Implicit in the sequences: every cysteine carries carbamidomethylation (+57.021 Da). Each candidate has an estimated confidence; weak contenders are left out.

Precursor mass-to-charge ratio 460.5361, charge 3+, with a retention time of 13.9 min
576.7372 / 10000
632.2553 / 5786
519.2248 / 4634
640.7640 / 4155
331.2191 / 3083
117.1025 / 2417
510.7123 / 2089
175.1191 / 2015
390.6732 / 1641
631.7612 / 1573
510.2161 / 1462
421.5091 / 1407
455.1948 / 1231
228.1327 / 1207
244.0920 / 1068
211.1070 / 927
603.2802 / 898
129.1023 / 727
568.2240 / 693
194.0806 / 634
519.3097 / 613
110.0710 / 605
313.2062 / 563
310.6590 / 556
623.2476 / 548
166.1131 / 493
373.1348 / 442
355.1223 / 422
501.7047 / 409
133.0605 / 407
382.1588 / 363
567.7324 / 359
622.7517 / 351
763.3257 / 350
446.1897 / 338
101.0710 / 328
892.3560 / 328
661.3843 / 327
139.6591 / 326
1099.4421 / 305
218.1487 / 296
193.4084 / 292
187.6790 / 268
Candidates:
  VQDQECSSDRR 99%
Calculated monoisotopic mass: 1378.5895 Da; Share of listed intensity explained: 82%; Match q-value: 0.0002; Taxon: Mus musculus; Residues the ladder does not order: S7-D9
Fragment matches:
576.7372 / 10000 "y9++"
632.2553 / 5786 "y10-NH3++"
519.2248 / 4634 "y8++"
640.7640 / 4155 "y10++"
331.2191 / 3083 "y2"
117.1025 / 2417 "unknown"
510.7123 / 2089 "y8-NH3++"
175.1191 / 2015 "y1"
390.6732 / 1641 "y6++"
631.7612 / 1573 "y10-H2O++"
510.2161 / 1462 "y8-H2O++"
421.5091 / 1407 "unknown"
455.1948 / 1231 "y7++"
228.1327 / 1207 "b2"
244.0920 / 1068 "internal-QD"
211.1070 / 927 "b2-NH3"
603.2802 / 898 "y5-NH3"
129.1023 / 727 "unknown"
568.2240 / 693 "y9-NH3++"
194.0806 / 634 "unknown"
519.3097 / 613 "unknown"
110.0710 / 605 "unknown"
313.2062 / 563 "y2-H2O"
310.6590 / 556 "y5++"
623.2476 / 548 "unknown"
166.1131 / 493 "y2++"
373.1348 / 442 "internal-DQE"
355.1223 / 422 "internal-DQE-H2O"
501.7047 / 409 "unknown"
133.0605 / 407 "unknown"
382.1588 / 363 "y6-NH3++"
567.7324 / 359 "y9-H2O++"
622.7517 / 351 "unknown"
763.3257 / 350 "unknown"
446.1897 / 338 "y7-H2O++"
101.0710 / 328 "Q immonium"
892.3560 / 328 "y7-NH3"
661.3843 / 327 "unknown"
139.6591 / 326 "unknown"
1099.4421 / 305 "unknown"
218.1487 / 296 "unknown"
193.4084 / 292 "unknown"
187.6790 / 268 "unknown"

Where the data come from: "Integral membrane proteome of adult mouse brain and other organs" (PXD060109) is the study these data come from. Origin (species): Mus musculus. Conditions of this sample: genotype: wild type; material: spleen; extract: integral membrane fraction (carbonate-extracted); time: adult. The proteins underwent trypsin digestion.